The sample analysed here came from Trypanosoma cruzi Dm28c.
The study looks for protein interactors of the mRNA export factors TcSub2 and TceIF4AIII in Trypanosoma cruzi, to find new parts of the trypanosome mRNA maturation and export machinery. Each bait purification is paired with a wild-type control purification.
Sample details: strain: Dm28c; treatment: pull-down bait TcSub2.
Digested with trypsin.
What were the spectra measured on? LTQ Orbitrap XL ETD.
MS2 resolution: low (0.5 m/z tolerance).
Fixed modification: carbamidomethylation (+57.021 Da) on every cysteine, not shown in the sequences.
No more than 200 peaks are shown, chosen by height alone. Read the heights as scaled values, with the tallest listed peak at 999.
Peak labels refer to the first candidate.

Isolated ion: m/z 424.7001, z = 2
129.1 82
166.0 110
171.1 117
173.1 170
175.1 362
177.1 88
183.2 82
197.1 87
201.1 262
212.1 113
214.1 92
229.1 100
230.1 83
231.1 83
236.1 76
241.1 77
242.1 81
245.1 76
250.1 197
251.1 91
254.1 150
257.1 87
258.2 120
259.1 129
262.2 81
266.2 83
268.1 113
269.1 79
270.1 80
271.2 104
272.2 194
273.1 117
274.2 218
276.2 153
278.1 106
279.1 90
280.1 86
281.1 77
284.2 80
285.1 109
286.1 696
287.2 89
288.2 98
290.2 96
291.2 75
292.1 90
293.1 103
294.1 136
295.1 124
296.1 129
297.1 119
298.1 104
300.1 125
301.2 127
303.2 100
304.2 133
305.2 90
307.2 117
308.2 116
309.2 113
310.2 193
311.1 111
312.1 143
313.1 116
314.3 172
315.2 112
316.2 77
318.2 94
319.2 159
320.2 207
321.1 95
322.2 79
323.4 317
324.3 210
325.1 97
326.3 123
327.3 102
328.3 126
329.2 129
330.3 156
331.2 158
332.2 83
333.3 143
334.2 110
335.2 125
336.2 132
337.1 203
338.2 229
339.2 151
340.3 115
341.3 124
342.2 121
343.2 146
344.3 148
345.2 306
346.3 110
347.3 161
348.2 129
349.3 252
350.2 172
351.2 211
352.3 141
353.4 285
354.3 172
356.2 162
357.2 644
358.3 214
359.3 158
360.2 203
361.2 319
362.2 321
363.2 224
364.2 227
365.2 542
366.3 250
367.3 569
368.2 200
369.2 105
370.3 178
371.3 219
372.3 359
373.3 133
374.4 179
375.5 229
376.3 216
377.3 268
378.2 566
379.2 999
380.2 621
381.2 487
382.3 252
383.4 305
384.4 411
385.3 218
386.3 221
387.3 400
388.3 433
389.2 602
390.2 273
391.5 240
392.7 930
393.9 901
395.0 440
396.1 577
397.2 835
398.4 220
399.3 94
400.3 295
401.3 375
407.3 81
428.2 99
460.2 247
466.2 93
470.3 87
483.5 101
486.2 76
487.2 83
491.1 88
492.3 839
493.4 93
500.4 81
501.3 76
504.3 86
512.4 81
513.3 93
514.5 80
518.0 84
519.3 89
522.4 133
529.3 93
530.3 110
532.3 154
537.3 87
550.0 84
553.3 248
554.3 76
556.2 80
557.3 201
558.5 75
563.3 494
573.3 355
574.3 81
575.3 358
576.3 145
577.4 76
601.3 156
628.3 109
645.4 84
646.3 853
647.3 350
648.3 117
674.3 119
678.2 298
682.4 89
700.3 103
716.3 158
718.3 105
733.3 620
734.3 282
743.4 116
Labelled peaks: y1 (175.1) | y2 (274.2) | y4 (492.3) | y5 (563.3) | y6 (678.2) | b2 (171.1) | b3 (286.1) | b4 (357.2) | b6 (575.3) | b7 (674.3) | b3-H2O (268.1) | a3 (258.2) | b4 13C (358.3) | y4 13C (493.4) | b6 13C (576.3)
First choice: [Delta:H(2)C(2)]-SGDAAM[Oxidation]VR
Match confidence: tentative, 40%
Other possibilities: none of these - tentative, 60%